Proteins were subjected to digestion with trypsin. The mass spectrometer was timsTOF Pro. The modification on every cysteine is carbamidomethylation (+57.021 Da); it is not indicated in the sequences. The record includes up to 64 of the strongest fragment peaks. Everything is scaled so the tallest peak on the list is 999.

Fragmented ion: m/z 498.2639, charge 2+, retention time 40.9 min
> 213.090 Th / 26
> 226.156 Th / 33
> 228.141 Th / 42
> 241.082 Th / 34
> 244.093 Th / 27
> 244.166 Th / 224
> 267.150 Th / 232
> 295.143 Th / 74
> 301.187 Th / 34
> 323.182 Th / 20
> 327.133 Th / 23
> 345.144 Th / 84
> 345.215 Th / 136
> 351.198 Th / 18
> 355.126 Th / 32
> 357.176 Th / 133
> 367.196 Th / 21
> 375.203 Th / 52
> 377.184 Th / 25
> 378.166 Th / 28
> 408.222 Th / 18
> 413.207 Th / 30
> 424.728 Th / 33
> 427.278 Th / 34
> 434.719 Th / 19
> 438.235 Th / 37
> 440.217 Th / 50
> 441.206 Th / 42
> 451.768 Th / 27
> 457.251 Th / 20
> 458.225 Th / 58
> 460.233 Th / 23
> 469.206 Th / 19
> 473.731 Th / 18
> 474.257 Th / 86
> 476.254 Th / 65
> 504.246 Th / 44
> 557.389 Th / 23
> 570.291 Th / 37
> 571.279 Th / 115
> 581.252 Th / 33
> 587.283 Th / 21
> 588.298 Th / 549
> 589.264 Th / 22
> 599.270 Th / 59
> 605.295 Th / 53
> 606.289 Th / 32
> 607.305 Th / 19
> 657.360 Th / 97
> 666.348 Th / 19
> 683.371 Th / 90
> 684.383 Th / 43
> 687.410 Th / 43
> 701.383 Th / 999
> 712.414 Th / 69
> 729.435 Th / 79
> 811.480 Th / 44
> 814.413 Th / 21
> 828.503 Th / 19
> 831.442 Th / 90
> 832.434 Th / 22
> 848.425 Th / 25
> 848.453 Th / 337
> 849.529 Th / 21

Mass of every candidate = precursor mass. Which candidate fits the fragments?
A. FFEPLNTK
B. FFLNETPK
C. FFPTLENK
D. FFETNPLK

FFLNETPK, listed as B.

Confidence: firm
Annotation: y(2)-18 (226.156) | internal-NE (244.093) | y(2) (244.166) | a(2) (267.150) | b(2) (295.143) | y(3) (345.215) | y(6)^2+ (351.198) | internal-LNE (357.176) | internal-FLN (375.203) | b(3) (408.222) | y(7)^2+ (424.728) | internal-LNET (458.225) | y(4) (474.257) | internal-FLNE (504.246) | y(5)-18 (570.291) | y(5)-17 (571.279) | y(5) (588.298) | y(6)-18 (683.371) | y(6) (701.383) | y(7) (848.453)